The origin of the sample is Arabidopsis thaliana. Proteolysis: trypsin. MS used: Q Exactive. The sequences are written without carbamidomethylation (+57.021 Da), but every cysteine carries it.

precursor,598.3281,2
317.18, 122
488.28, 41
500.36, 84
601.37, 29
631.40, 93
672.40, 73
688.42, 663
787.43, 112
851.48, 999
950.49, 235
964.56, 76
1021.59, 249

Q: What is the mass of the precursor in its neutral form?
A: (m/z − 1.00728) × 2 = 1194.642 Da.

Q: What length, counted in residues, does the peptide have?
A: Number of residues: 11.

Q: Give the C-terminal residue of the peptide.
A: R (arginine).

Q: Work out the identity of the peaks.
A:
y4	500.36
y5 +M	631.40
y6 +G	688.42
y7 +Y	851.48
y8 +L	964.56
y9 +G	1021.59

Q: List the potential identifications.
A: SSGLYGMLIVR
Probability: 99%